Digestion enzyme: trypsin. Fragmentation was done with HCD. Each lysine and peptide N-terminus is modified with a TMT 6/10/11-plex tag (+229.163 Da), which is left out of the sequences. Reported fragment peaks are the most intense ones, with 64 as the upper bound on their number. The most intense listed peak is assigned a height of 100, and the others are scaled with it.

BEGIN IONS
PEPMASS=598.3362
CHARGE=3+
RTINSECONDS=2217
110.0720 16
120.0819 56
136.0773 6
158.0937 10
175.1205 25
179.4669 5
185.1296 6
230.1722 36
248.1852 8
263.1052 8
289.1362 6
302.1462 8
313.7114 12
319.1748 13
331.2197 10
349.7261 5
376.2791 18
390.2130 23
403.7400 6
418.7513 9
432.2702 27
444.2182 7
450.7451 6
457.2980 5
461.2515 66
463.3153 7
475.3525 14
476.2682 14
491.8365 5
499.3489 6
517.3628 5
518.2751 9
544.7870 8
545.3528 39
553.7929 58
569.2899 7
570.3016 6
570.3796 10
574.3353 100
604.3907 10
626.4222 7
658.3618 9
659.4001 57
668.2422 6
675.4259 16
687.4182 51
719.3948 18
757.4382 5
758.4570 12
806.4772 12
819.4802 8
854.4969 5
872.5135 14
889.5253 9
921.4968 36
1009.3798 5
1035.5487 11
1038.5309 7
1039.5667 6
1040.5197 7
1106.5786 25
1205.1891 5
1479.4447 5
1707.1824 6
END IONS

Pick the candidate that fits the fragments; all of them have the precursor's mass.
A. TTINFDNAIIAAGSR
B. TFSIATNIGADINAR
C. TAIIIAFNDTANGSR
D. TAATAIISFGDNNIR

A, i.e. TTINFDNAIIAAGSR. The b and y ions that match come to 14 for A, 3 for B, 3 for C and 4 for D.

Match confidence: 99%
Peak labels: 574.3353 is y6 | 461.2515 is y5 | 659.4001 is b4 | 120.0819 is immonium F | 687.4182 is y7 | 545.3528 is b3 | 921.4968 is b6 | 230.1722 is tag ion | 432.2702 is b2 | 175.1205 is y1 | 1106.5786 is b8 | 390.2130 is y4 | 319.1748 is y3 | 758.4570 is y8 | 806.4772 is b5 | 1035.5487 is b7 | 158.0937 is y1-NH3 | 331.2197 is b1 | 263.1052 is internal FD | 302.1462 is y3-NH3 | 444.2182 is y5-NH3 | 185.1296 is internal AI | 854.4969 is y9-H2O | 517.3628 is a3